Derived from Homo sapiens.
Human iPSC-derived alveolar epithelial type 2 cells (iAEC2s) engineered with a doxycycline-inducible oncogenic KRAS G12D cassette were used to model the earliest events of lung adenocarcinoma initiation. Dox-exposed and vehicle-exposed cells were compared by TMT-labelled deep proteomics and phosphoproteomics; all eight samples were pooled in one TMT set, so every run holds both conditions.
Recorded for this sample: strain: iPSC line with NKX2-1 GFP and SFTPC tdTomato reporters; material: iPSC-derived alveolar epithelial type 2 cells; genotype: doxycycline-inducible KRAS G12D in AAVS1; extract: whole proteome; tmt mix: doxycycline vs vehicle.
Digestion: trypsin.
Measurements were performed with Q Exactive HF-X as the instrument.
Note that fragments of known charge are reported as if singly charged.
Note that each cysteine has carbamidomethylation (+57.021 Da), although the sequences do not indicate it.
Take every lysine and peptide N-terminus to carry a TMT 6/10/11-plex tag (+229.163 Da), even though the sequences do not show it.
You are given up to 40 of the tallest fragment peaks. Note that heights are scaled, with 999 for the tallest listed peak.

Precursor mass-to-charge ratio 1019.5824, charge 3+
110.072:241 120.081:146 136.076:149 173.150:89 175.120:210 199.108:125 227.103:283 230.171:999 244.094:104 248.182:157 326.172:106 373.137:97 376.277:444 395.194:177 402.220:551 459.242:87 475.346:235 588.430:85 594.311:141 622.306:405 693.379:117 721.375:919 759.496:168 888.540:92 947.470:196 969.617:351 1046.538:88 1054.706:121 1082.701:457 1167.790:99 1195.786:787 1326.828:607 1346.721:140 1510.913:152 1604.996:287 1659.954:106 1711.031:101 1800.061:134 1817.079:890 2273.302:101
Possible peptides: {"GDPIKILMPSLSPTMEEGNIVK": "very strong, 99%"}
Monoisotopic mass: 3055.7270 Da | Share of listed intensity explained: 51% | Bond coverage: 12 of 21 | Protein's organism: Homo sapiens | Residues whose order the peaks leave open: G1-D2, P3-K5, P9-S10, L11-S12, P13-E16, G18-N19
Fragment assignments: cleaved tag = 230.171; b7 = 1195.786; b8 = 1326.828; b2 = 402.220; b6 = 1082.701; y1 = 376.277; b5 = 969.617; y2 = 475.346; y5 = 759.496; b10 = 1510.913; y10 = 1346.721; a6 = 1054.706; int(DPI) = 326.172; b12 = 1711.031; a7 = 1167.790; y6 = 888.540; y3 = 588.430